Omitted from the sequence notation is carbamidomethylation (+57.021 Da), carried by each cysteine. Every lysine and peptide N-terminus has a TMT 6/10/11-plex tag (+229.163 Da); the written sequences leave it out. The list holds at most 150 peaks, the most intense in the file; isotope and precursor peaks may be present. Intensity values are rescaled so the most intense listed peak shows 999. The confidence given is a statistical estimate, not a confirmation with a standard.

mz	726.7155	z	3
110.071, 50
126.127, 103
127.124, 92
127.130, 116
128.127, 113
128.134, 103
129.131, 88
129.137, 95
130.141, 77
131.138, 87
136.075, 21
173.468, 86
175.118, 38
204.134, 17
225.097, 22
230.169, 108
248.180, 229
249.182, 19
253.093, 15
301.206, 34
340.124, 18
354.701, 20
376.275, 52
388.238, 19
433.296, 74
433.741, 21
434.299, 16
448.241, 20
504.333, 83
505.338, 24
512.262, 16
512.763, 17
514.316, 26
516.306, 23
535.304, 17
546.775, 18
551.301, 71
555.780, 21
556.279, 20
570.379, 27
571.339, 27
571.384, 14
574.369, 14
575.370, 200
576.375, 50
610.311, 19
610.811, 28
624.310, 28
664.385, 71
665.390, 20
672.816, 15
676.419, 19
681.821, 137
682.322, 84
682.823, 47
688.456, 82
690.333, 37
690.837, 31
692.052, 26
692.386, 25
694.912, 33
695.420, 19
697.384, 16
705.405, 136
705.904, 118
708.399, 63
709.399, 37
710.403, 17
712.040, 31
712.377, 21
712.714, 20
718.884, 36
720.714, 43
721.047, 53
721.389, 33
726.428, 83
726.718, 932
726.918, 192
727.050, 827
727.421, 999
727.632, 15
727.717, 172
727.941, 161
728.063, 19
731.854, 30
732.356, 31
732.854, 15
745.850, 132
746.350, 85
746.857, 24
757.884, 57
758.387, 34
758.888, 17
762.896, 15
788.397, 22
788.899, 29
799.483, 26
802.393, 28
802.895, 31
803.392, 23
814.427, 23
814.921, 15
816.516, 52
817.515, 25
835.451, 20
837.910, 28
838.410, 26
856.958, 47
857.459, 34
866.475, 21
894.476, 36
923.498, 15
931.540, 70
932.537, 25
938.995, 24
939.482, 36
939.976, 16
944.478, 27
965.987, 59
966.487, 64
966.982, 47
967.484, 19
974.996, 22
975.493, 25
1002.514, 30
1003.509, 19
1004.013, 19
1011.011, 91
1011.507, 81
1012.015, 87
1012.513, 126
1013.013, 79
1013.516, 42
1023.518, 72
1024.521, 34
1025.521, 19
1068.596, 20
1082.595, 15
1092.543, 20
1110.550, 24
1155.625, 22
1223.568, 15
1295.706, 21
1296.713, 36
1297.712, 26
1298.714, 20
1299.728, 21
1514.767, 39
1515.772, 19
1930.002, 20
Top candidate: GNLGHWESHDQIAAGK
Reliability: 99%
Bond coverage: 13 of 15
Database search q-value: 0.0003
Protein: Probable dipeptidyl-aminopeptidase B (CTHT_0073090, G0SHR4)
Location: 733-748
Protein's organism: Chaetomium thermophilum
Order not fixed by the main ion series: G1-L3
Assignments: 110.071 imm. H | 126.127 reporter | 127.124 reporter | 127.130 reporter | 128.127 reporter | 128.134 reporter | 129.131 reporter | 129.137 reporter | 130.141 reporter | 131.138 reporter | 230.169 tag ion | 340.124 internal-SHD | 354.701 b5^2 | 376.275 y1 | 433.296 y2 | 434.299 y2 M+1 | 504.333 y3 | 505.338 y3 M+1 | 512.262 b7^2 | 512.763 b7^2 M+1 | 514.316 b3 | 546.775 b8-H2O^2 | 555.780 b8^2 | 556.279 b8^2 M+1 | 571.339 b4 | 575.370 y4 | 576.375 y4 M+1 | 624.310 b9^2 | 672.816 b10-H2O^2 | 681.821 b10^2 | 682.322 b10^2 M+1 | 682.823 b10^2 M+2 | 688.456 y5 | 708.399 b5 | 709.399 b5 M+1 | 710.403 b5 M+2 | 720.714 parent-H2O^3 | 721.047 parent-H2O^3 M+1 | 726.718 parent^3 | 727.050 parent^3 M+1 | 745.850 b11^2 | 746.350 b11^2 M+1 | 746.857 b11^2 M+2 | 799.483 y6-NH3 | 802.393 b12^2 | 802.895 b12^2 M+1 | 803.392 b12^2 M+2 | 816.516 y6 | 817.515 y6 M+1 | 837.910 b13^2 | 838.410 b13^2 M+1 | 894.476 b6 | 931.540 y7 | 932.537 y7 M+1 | 1023.518 b7 | 1024.521 b7 M+1 | 1025.521 b7 M+2 | 1068.596 y8 | 1092.543 b8-H2O | 1110.550 b8 | 1155.625 y9

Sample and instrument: The sample material stems from Thermochaetoides thermophila. Sample conditions: strain: CGMCC 3.17990; material: mycelium; medium: CCM medium; time: 3 days growth; temperature: 30, 50 and 55 °C mixed in one TMT set; fraction: 17. The protein sample was treated with trypsin for digestion. The instrument in this experiment was Q Exactive Plus; ions were fragmented by HCD.